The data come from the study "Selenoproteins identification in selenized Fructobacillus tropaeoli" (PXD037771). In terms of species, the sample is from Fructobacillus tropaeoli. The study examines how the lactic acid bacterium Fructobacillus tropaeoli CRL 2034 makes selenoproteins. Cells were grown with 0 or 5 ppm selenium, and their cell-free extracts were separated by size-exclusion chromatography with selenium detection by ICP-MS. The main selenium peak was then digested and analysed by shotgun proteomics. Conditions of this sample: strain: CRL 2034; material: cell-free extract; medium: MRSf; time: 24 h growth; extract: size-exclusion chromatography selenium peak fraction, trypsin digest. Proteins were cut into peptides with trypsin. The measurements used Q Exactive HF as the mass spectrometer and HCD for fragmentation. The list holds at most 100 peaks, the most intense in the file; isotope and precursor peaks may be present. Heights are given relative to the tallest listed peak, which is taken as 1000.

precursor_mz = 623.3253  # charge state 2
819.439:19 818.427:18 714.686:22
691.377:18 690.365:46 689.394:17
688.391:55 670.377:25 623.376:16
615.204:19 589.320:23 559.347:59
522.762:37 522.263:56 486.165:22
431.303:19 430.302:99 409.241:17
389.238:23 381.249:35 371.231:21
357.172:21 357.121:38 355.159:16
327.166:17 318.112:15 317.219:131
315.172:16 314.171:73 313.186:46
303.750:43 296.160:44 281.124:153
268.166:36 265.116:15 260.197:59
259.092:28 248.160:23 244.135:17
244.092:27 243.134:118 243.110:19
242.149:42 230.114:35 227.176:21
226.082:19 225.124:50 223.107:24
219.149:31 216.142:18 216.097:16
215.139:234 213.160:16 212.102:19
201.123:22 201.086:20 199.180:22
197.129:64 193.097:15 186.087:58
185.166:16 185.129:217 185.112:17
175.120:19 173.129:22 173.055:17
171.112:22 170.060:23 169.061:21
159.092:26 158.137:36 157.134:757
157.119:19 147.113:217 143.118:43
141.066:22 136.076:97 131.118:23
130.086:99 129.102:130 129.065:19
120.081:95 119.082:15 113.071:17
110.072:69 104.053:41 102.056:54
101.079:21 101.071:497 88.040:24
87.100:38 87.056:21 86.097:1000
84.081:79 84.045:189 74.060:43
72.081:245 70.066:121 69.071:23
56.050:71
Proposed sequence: AIQGGMEELGIK
Match confidence: highly likely
Other candidates: n/a
Modifications: none
Mass error: -6.0 ppm
Bond coverage: 9 of 11
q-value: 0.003
Observed mass: 1244.636 Da
Stretches of unproven order: A1-I2
Ion assignments: 147.113 is y_1 | 260.197 is y_2 | 317.219 is y_3 | 430.302 is y_4 | 559.347 is y_5 | 688.391 is y_6 | 819.439 is y_7 | 185.129 is b_2 | 313.186 is b_3 | 129.102 is y_1-H2O | 130.086 is y_1-NH3 | 670.377 is y_6-H2O | 522.263 is y_10-H2O++ | 296.160 is b_3-NH3 | 157.134 is a_2 | 143.118 is LG-CO internal | 171.112 is LG internal | 186.087 is QG internal | 215.139 is EL-CO internal | 225.124 is EL-H2O internal | 242.149 is IQ internal | 243.110 is QGG internal | 243.134 is EL internal | 259.092 is EE internal | 318.112 is GME internal | 84.045 is Imm-E-H2O | 84.081 is Imm-K-NH3 | 86.097 is Imm-L/I | 101.071 is Imm-Q | 102.056 is Imm-E | 104.053 is Imm-M | 87.100 is Imm-L/I M+1 | 158.137 is a_2 M+1 | 216.142 is EL-CO internal M+1 | 244.135 is EL internal M+1 | 431.303 is y_4 M+1 | 522.762 is y_10-H2O++ M+1 | 689.394 is y_6 M+1